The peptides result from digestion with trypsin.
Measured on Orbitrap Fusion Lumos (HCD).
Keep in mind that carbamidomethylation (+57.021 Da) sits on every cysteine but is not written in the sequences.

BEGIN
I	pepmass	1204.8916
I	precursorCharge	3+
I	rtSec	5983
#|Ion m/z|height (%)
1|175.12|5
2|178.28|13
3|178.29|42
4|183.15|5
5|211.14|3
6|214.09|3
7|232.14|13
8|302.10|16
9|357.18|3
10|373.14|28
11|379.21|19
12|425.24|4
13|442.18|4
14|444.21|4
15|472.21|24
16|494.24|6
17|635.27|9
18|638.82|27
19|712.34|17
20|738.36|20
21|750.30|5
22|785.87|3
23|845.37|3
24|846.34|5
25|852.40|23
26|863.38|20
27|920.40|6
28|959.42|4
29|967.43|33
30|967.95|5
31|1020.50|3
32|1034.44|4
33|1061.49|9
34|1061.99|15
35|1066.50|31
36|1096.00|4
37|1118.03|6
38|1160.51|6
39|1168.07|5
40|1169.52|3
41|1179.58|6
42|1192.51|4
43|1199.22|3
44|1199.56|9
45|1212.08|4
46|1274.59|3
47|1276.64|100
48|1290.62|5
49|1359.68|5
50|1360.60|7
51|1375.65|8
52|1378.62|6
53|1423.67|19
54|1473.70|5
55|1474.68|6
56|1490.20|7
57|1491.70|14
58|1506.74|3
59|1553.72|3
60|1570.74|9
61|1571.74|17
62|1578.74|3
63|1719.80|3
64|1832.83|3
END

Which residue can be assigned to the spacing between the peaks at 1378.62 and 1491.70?
With a residue mass of 113.08, leucine or isoleucine (L/I) matches the gap of 113.08.

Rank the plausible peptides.
DDAAVYDLGNGTSVISTTDFFM[Oxidation]PIVDNPFDFGR
Assignment confidence: firm

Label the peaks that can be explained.
ion	m/z
y11+	1276.64
y8+	967.43
y9+	1066.50
b4+	373.14
y11++	638.82
b5+	472.21
y7+	852.40
b8+	863.38
y6+	738.36
y3+	379.21
y12+	1423.67
y12++	712.34
y13+ isotope	1571.74
b3+	302.10
y18++ isotope	1061.99
b15+	1491.70
y2+	232.14
y18++	1061.49
b6+	635.27
y13+	1570.74
prec-NH3+++ isotope	1199.56
y25++	1375.65
b14-H2O+	1360.60
y19++	1118.03
b9+	920.40
b15-NH3+	1474.68
y4+	494.24
y10+	1179.58
b14+	1378.62
b7+	750.30
y1+	175.12
y12-CH4SO+	1359.68
internal PI-CO	183.15
b15-H2O+	1473.70
internal PIVD	425.24
b10+	1034.44
a5+	444.21
b12+	1192.51
internal FFM[Oxidation]	442.18
y15+	1832.83
b8-H2O+	845.37
y13-NH3+	1553.72
prec-NH3+++	1199.22
b16+	1578.74
y13++	785.87
internal PI	211.14
y13-CH4SO+	1506.74
internal DAAV	357.18

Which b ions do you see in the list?
b3, b4, b5, b6, b7, b8, b9, b10, b12, b14, b15 and b16.

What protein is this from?
Selenide, water dikinase (selD, P66794), residues 50 to 82.

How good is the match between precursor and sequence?
Calculation gives m/z 1204.8874, hence an error of +3.5 ppm.